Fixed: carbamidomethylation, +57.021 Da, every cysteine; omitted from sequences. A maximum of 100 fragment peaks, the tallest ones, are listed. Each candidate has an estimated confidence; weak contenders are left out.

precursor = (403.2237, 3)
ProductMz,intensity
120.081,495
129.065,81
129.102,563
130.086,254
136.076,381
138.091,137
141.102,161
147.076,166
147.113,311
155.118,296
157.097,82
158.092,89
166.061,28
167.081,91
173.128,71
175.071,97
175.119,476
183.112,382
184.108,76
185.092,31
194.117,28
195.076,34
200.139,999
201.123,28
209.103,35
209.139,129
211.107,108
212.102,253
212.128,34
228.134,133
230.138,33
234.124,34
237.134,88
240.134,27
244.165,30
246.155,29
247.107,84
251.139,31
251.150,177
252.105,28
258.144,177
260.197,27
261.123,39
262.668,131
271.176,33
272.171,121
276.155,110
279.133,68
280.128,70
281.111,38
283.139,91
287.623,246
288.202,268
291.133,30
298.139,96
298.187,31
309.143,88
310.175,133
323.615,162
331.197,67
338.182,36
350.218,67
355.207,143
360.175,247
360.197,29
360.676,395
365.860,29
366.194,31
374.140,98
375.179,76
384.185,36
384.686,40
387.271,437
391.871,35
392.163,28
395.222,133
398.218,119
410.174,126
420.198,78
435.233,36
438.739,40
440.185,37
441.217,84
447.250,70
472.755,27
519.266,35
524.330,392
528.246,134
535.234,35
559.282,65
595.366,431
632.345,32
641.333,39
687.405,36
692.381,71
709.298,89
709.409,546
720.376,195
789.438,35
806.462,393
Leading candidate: NLSSPNAHVIR - very strong
Modifications: none; Elemental formula: C51H86N18O16; Calculated monoisotopic mass: 1206.6469 Da; Precursor mass error: +1.9 ppm; Explained intensity: 39%; Cleavages seen: 9 of 10; Neutral mass: 1206.649 Da; Stretches of unproven order: N1-L2
Peak annotations: [(200.139, "a2"), (709.409, "y6"), (175.119, "y1"), (387.271, "y3"), (595.366, "y5"), (806.462, "y7"), (524.330, "y4"), (288.202, "y2"), (355.207, "y6++"), (228.134, "b2"), (395.222, "y7-NH3++"), (262.668, "y4++"), (211.107, "b2-NH3"), (298.139, "b3-NH3"), (283.139, "int PNA"), (158.092, "y1-NH3"), (420.198, "int PNAH"), (692.381, "y6-NH3"), (447.250, "y8++"), (350.218, "int HVI"), (438.739, "y8-NH3++"), (384.185, "b4-H2O"), (789.438, "y7-NH3"), (519.266, "int PNAHV"), (271.176, "y2-NH3"), (298.187, "y5++")]

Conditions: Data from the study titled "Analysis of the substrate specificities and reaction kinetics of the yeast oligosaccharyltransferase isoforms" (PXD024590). Sample species: Saccharomyces cerevisiae. Sample conditions: strain: BY4742 derivative; material: purified oligosaccharyltransferase complex; genotype: OST3 complex only (ost6 deletion, OST3 overexpression, OST4-1D4 tag); extract: tryptic peptides, EndoH deglycosylated. The protein sample was treated with trypsin for digestion. Setup: Q Exactive, HCD.